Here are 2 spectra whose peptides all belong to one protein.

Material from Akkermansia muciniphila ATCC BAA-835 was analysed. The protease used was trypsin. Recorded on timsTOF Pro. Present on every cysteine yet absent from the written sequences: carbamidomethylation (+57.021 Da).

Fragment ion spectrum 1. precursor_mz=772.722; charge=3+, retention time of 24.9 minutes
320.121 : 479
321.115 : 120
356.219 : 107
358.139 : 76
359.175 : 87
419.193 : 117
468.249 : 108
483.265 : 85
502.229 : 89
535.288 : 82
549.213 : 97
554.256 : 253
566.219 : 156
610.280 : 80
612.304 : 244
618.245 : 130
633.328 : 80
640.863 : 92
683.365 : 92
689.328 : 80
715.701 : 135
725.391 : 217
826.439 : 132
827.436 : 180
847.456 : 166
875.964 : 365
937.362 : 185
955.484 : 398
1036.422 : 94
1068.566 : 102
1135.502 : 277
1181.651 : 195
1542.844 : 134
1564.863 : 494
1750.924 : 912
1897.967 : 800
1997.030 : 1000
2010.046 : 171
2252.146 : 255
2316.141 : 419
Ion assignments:
- 483.265: y4+
- 612.304: y5+
- 725.391: y6+
- 826.439: y7+
- 955.484: y8+
- 1068.566: y9+
- 1181.651: y10+
- 640.863: y11++
- 1564.863: y15+
- 847.456: y16++
- 1750.924: y17+
- 875.964: y17++
- 1897.967: y18+
- 1997.030: y19+
- 320.121: b3+
- 419.193: b4+
- 566.219: b5+
- 937.362: b10+
- 1036.422: b11+
- 1135.502: b12+
- 502.229: b5-CH4SO+
- 2316.141: p+
- 356.219: int(ILE)
Sequences that fit: {"DGFVM(ox)GEGAGVVILETLEHAQK": "confident"}

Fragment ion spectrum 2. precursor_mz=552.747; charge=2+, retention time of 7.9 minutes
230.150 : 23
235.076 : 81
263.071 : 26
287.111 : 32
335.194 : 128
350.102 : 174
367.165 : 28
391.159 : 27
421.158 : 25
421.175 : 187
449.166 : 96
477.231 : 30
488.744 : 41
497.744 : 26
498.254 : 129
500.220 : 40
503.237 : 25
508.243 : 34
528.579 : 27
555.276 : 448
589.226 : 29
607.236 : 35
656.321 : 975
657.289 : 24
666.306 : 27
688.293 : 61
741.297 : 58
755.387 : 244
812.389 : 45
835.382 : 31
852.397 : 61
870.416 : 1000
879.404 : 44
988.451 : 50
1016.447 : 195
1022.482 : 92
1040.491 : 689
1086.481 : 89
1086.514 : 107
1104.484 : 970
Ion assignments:
- 335.194: y3+
- 498.254: y4+
- 555.276: y5+
- 656.321: y6+
- 755.387: y7+
- 870.416: y8+
- 235.076: b2+
- 350.102: b3+
- 449.166: b4+
- 607.236: b6+
- 230.150: y2-H2O+
- 852.397: y8-H2O+
- 500.220: y9-H2O++
- 589.226: b6-H2O+
- 421.175: a4+
- 1104.484: p+
Sequences that fit: {"SM(ox)DVTGYSTK": "confident"}

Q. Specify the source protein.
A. 3-oxoacyl-[acyl-carrier-protein] synthase 2 (Amuc_1327, B2UKM8).

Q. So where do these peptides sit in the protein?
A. SMDVTGYSTK (40-49), DGFVMGEGAGVVILETLEHAQK (229-250).

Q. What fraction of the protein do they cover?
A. Coverage 8% (32/415 residues).